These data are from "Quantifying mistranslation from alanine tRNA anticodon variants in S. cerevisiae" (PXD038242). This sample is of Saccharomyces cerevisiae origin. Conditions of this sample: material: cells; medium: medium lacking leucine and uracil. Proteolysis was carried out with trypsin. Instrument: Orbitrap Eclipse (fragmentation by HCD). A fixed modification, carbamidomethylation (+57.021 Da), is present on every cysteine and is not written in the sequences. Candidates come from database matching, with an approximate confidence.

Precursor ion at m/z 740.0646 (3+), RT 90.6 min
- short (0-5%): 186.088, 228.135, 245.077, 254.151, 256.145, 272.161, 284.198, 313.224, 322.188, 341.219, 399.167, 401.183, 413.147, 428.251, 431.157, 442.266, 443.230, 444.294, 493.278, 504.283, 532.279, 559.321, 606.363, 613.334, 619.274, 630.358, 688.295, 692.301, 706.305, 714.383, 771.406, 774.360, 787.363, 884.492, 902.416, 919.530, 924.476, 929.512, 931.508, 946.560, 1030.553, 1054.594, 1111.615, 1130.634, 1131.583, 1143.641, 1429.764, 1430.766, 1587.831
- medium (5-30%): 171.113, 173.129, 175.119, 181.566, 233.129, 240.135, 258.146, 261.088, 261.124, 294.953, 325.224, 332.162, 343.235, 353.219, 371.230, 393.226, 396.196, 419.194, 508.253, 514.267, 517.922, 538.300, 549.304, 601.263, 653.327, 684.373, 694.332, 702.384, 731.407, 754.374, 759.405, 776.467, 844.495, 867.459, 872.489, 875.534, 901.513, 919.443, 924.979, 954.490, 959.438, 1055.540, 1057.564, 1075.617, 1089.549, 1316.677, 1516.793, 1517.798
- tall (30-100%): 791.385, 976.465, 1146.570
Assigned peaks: 175.12 is y1, 322.19 is y2, 393.23 is y3, 508.25 is y4, 694.33 is y5, 791.39 is y6, 396.20 is y6^2+, 919.44 is y7, 976.47 is y8, 1089.55 is y9, 1146.57 is y10, 1316.68 is y11, 1429.76 is y12, 1516.79 is y13, 1587.83 is y14, 924.48 is y16^2+, 171.11 is b2, 258.15 is b3, 371.23 is b4, 702.38 is b7, 774.36 is y6-NH3, 902.42 is y7-NH3, 959.44 is y8-NH3, 240.14 is b3-H2O, 353.22 is b4-H2O, 613.33 is b6-H2O, 684.37 is b7-H2O, 771.41 is b8-H2O, 884.49 is b9-H2O, 1054.59 is b10-H2O, 1111.62 is b11-H2O, 343.24 is a4, 186.09 is int. GQ, 228.14 is int. K[Acetyl]G, 233.13 is int. PY-CO, 254.15 is int. ASL-H2O, 261.12 is int. PY, 272.16 is int. ASL, 284.20 is int. LK[Acetyl], 332.16 is int. PYA, 341.22 is int. LK[Acetyl]G, 399.17 is int. PWD, 419.19 is int. PYAS, 428.25 is int. SLK[Acetyl]G, 442.27 is int. ASLK[Acetyl], 532.28 is int. PYASL, 924.98 is y16^2+ isotope, 1430.77 is y12 isotope, 1517.80 is y13 isotope
Interpretation: VASLPYASLK[Acetyl]GIGQPWDAFR
Reliability: firm, 99%
Modified residues: acetylation on K10 | Formula: C104H156N26O28 | Precursor error: +6.2 ppm | Intensity explained: 64% | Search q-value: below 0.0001 | Protein: Coatomer subunit alpha (COP1, P53622) | Residues: 355-374 | Species: Saccharomyces cerevisiae | Neutral mass: 2217.172 Da | Stretches of unproven order: V1-A2, P5-Y6